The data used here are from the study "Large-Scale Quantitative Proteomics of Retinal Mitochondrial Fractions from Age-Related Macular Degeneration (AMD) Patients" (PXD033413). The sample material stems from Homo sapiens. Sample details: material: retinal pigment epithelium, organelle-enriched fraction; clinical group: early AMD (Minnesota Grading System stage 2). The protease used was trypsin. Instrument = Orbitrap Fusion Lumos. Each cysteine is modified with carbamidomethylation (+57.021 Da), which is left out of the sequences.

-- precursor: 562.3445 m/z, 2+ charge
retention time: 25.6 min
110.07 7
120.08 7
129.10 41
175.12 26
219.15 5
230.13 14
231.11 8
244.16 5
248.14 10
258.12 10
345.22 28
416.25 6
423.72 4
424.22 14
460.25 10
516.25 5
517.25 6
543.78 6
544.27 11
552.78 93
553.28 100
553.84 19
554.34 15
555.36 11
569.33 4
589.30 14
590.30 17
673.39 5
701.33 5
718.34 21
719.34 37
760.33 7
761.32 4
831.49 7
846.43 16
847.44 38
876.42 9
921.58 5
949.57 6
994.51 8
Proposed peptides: {"KFHRPIGLR": 0.90}
Modifications: none
Error: -2.7 ppm
Share of listed intensity explained: 16%
Protein: Ankyrin-1 (ANK1, P16157)
Residues: 1140-1148
Observed mass: 1122.674 Da
Residues the ladder does not order: K1-R4, P5-I6, G7-L8
Labelled peaks: 175.12: y1; 345.22: y3; 555.36: y5; 569.33: b4; 949.57: b8; 831.49: y7-NH3; 416.25: y7-NH3^2; 921.58: a8; 110.07: immonium H; 120.08: immonium F
Likely co-fragmented peptide: QFKEEDGLR [z=2] - 460.25: y4; 589.30: y5; 718.34: y6; 846.43: y7